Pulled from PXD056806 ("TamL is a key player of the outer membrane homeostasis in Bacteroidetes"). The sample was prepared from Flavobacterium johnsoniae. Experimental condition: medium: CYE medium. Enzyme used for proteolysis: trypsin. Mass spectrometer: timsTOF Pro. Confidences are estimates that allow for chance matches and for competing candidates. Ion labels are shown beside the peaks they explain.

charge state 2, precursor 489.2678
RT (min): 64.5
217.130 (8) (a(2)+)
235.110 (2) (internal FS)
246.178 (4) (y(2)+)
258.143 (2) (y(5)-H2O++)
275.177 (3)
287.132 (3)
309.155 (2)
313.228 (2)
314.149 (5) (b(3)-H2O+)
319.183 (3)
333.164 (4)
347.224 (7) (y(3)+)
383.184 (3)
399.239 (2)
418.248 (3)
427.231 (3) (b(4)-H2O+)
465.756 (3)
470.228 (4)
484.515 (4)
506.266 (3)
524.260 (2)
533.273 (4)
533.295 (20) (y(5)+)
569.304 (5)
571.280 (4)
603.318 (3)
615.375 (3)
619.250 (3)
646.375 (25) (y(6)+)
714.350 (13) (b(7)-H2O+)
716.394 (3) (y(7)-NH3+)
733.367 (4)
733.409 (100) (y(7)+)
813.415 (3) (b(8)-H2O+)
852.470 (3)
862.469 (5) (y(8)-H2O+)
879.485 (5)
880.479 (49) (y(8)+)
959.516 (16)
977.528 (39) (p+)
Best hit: PFSLGETVK - 99%
Chemical formula: C45H72N10O14 | Calculated monoisotopic mass: 976.5229 Da | Error: -1.9 ppm | Explained intensity: 76% | Bond coverage: 6 of 8 | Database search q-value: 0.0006 | Protein match: Transcription termination/antitermination protein NusG (nusG, A0A1M5U8Q4) | Location: 129-137 | Protein's organism: Flavobacterium johnsoniae